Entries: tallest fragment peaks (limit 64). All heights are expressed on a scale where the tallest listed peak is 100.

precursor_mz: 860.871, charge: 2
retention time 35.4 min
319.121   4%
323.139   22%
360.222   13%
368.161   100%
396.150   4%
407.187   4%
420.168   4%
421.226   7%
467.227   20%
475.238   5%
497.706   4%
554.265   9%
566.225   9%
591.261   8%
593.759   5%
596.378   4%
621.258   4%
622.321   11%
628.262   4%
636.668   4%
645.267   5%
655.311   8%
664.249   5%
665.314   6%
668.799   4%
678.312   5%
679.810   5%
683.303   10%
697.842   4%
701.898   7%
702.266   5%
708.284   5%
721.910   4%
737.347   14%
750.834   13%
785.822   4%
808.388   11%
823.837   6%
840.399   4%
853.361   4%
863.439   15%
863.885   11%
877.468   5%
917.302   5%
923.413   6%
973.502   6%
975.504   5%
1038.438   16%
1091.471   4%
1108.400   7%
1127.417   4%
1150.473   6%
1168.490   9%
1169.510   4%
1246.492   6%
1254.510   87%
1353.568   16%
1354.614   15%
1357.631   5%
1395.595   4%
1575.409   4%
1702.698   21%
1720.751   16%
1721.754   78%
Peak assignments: 360.222 y3; 368.161 b3; 467.227 b4; 554.265 b5; 622.321 y5; 655.311 a6; 683.303 b6; 737.347 y6; 750.834 y13^2+; 808.388 y7; 823.837 y14-NH3^2+; 923.413 y8; 1038.438 y9; 1246.492 b11; 1254.510 y11; 1353.568 y12
Putative IDs: {"GYFVSEDDADFDNVK": "very high"}
Modified residues: none
Chemical formula: C76H105N17O29
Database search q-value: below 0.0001

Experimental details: Organism: Flavobacterium johnsoniae. Membranes pelleted by ultracentrifugation, inner membrane solubilized with N-lauroylsarcosine; FASP trypsin digestion; nanoElute2 60 min gradient, C18 25 cm column; timsTOF Pro PASEF; PEAKS label-free quantification. The enzyme used for digestion was trypsin. Instrument of acquisition: timsTOF Pro.